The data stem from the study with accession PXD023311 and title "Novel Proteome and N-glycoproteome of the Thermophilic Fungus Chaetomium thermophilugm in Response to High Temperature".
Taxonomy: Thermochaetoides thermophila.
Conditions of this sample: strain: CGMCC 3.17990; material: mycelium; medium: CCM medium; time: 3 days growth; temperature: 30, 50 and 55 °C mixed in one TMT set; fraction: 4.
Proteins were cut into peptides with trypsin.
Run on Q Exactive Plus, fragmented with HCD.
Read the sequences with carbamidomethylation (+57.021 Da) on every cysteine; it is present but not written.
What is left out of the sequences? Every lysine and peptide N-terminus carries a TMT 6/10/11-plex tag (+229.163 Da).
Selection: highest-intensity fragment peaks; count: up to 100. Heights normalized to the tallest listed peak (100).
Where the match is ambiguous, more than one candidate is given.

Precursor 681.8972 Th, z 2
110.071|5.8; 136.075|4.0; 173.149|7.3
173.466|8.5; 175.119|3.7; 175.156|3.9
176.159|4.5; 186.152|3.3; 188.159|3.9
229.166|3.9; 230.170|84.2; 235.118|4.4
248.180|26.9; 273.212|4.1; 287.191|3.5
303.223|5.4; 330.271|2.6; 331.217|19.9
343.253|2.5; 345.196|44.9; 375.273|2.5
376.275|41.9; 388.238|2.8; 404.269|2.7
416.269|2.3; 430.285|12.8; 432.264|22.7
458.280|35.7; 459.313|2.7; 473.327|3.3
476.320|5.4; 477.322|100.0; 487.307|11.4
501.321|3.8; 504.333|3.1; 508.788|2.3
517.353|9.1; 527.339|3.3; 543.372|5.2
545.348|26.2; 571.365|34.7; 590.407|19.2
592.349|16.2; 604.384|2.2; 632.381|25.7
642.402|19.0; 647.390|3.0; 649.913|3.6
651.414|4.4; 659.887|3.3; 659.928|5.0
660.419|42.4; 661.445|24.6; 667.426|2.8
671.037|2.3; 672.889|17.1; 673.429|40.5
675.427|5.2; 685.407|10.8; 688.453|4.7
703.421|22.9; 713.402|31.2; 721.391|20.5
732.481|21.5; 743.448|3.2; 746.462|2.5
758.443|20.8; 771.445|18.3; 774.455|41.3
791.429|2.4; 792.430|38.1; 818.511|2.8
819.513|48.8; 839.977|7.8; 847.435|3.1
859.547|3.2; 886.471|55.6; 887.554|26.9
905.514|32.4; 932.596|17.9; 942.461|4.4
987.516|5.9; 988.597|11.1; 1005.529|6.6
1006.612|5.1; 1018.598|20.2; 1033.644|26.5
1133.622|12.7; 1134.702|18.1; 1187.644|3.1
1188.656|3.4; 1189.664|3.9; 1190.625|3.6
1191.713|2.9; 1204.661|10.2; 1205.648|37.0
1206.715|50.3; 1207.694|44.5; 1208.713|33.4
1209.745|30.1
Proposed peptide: DILAEDTK
Probability: 99%
Close rivals: n/a
Calculated monoisotopic mass: 1361.7808 Da; Matched intensity: 38%; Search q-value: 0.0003; Protein: Protein farnesyltransferase/geranylgeranyltransferase type-1 subunit alpha (CTHT_0065490, G0SG91); Location: 155-162
Peak labels:
376.275	y1
477.322	y2
592.349	y3
721.391	y4
792.430	y5
905.514	y6
1018.598	y7
345.196	b1
458.280	b2
571.365	b3
642.402	b4
771.445	b5
886.471	b6
987.516	b7
459.313	y2-H2O
430.285	a2
543.372	a3
743.448	a5
672.889	parent-H2O^2+
230.170	intact tag
Probable co-eluting peptide: TTLSAAITK, charge 2, m/z 682.43; its peaks: b2 432.264, b3 545.348, y3 590.407, b4 632.381, y4 661.445, b5 703.421, y5 732.481, b6 774.455, y6 819.513, y7 932.596, y8 1033.644